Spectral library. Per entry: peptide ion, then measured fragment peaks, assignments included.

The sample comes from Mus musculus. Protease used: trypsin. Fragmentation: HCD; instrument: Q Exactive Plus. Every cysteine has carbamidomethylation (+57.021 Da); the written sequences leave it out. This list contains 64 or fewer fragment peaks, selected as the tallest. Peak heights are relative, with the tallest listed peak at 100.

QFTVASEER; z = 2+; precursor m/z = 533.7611
74.06:16 [imm T] 83.06:6 84.04:14 [imm E-H2O] 84.08:17 86.10:26 87.06:7 101.07:15 [a1+] 102.06:7 [imm E] 110.07:16 112.09:7 [imm R-NH3]
120.08:22 [imm F] 129.10:23 130.09:8 136.08:16 143.12:10 147.11:13 155.08:6 158.09:7 [y1-NH3+] 170.09:7 173.13:15 [int(TV-CO)]
175.12:39 [y1+] 187.14:5 201.12:6 [int(TV)] 213.07:6 218.10:7 230.13:36 231.11:29 234.14:6 241.06:6 248.14:26 [a2+]
255.11:5 258.12:19 [b2-H2O+] 259.11:8 [b2-NH3+] 272.17:27 276.13:8 [b2+] 304.16:29 [y2+] 312.10:5 321.19:7 342.14:7 359.17:10 [b3-H2O+]
360.15:16 [b3-NH3+] 383.17:7 394.17:5 413.22:21 414.21:5 431.23:5 433.20:6 [y3+] 441.21:7 495.22:8 501.78:29
515.75:13 520.24:39 [y4+] 524.76:44 [p-H2O++] 573.26:4 [y5-H2O+] 591.27:100 [y5+] 622.30:5 655.25:18 690.34:33 [y6+] 739.38:5 791.39:74 [y7+]
826.38:5 913.42:6 938.45:8 [y8+] 970.44:14
Est. probability: 99%

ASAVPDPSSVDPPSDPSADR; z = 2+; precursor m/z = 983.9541
136.07:2 138.05:9 143.12:3 147.11:2 159.08:2 [b2+] 167.08:4 [int(PS-H2O)] 168.07:2 175.12:6 [y1+] 185.09:2 [int(PS)] 186.08:1
204.09:3 206.10:1 212.10:32 [b3-H2O+] 214.16:1 230.11:18 [b3+] 258.14:2 [int(SAV)] 263.23:1 292.13:2 294.15:2 301.19:16 [a4+]
329.18:8 [b4+] 446.21:2 486.22:13 [int(PSSVD)] 487.26:3 490.16:4 544.18:1 545.27:45 [y5+] 555.27:2 559.29:3 561.20:2
565.26:3 577.30:7 578.32:2 579.31:2 583.27:2 [int(PDPSSV)] 680.29:2 690.39:2 698.30:23 713.83:8 [y14++] 767.32:3
775.37:2 812.41:2 819.87:7 [y16++] 919.52:12 923.42:3 [y9-H2O+] 941.43:100 [y9+] 965.48:2 1056.46:10 [y10+] 1057.49:8 1094.48:3
1144.55:3 1242.56:3 [y12+] 1307.62:2 [b14+] 1308.62:2 [b14+ 13C] 1426.64:14 [y14+] 1638.73:21 [y16+]
Est. probability: 99%

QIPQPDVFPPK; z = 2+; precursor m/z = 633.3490
101.07:24 [a1+] 102.06:36 104.05:10 110.07:30 115.09:20 116.07:11 120.08:44 [imm F] 129.07:32 129.10:49 [y1-H2O+] 130.09:17 [y1-NH3+]
136.08:46 147.11:27 [y1+] 158.09:9 169.13:17 173.13:13 175.12:41 183.11:11 185.17:14 187.14:23 196.14:34
197.13:71 198.12:18 201.12:17 213.16:10 214.15:100 [a2+] 215.14:65 219.08:9 219.11:14 224.14:14 [b2-H2O+] 225.12:33 [b2-NH3+]
226.12:62 229.12:14 230.08:16 242.15:19 [b2+] 243.13:24 244.17:18 [y2+] 258.14:11 274.19:25 341.22:74 [y3+] 354.16:27
369.26:10 372.18:17 421.19:16 453.23:10 459.22:9 [int(PDVF)] 488.29:12 [y4+] 504.22:12 512.78:14 [y9++] 568.22:20 610.84:25
616.30:9 617.30:17 681.31:32 684.33:23 [int(PQPDVF)] 730.39:25 794.39:34 799.43:83 [y7+] 829.45:10 864.44:12 884.41:9
893.45:13 955.44:23 1022.50:10 1024.54:57 [y9+]
Est. probability: 99%

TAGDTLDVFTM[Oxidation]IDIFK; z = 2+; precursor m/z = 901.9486
129.10:55 [y1-H2O+] 130.09:31 [y1-NH3+] 136.08:77 145.10:88 [a2+] 147.11:59 [y1+] 159.09:28 169.13:27 173.09:87 [b2+] 173.13:20 175.12:35
185.09:20 187.14:25 [int(TL-CO)] 197.13:28 [int(TL-H2O)] 199.18:21 201.12:40 [int(LD-CO)] 211.14:22 215.14:18 [int(TL)] 217.08:23 [int(DT)] 229.12:28 [int(LD)] 230.11:37 [b3+]
233.16:21 244.09:32 [int(AGD)] 256.09:23 [int(GDT-H2O)] 274.10:46 [int(GDT)] 284.12:24 294.18:48 [y2+] 300.16:20 312.16:22 [int(DTL-H2O)] 320.12:29 327.13:27 [b4-H2O+]
330.17:36 [int(DTL)] 341.18:17 345.14:67 [b4+] 407.26:32 [y3+] 410.17:20 413.20:22 428.18:30 [b5-H2O+] 446.19:32 [b5+] 484.20:29 522.29:57 [y4+]
541.26:29 [b6-H2O+] 559.27:21 [b6+] 624.27:37 635.38:25 [y5+] 656.29:23 [b7-H2O+] 674.30:40 [b7+] 718.42:22 782.41:23 [y6+] 819.46:36 [y7-CH4SO+] 883.46:52 [y7+]
884.45:28 937.50:21 966.53:72 [y8-CH4SO+] 1030.53:100 [y8+] 1052.52:33 1065.61:35 1066.59:21 1129.60:51 [y9+] 1165.60:27 1180.62:75 [y10-CH4SO+]
1244.62:91 [y10+] 1293.70:31 [y11-CH4SO+] 1357.70:31 [y11+] 1566.80:23 [y14-CH4SO+]
Est. probability: 99%

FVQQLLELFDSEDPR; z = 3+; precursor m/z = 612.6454
129.07:3 129.10:4 130.09:2 136.08:8 143.12:3 147.11:2 155.08:3 157.13:2 159.09:2 171.11:3
173.09:2 173.13:2 175.12:14 [y1+] 185.17:2 187.14:2 197.13:3 199.18:2 [int(LL-CO)] 201.12:2 215.14:5 [int(LE-CO)] 219.15:7 [a2+]
227.10:2 227.17:2 [int(LL)] 228.13:6 [int(VQ)] 229.12:2 233.16:5 [int(LF-CO)] 235.11:2 [int(FD-CO)] 239.11:2 240.10:2 242.15:2 [int(QL)] 243.13:7 [int(LE)]
255.14:5 [y2-NH3+] 257.12:7 [int(QQ)] 261.16:3 [int(LF)] 263.10:3 [int(FD)] 272.17:100 [y2+] 298.11:2 316.11:2 353.18:5 356.22:2 370.17:2 [y3-NH3+]
372.14:4 375.20:4 [b3+] 429.16:14 [int(SEDP)] 430.23:4 466.27:2 503.27:5 [b4+] 504.26:2 516.31:4 532.29:5 588.35:2 [a5+]
592.33:2 595.32:2 603.27:9 [y5+] 616.35:10 [b5+] 629.39:2 718.30:16 [y6+] 729.43:4 [b6+] 762.94:2 770.43:3 858.47:5 [b7+]
865.37:10 [y7+] 978.45:3 [y8+] 1046.58:5 1183.64:2
Est. probability: 99%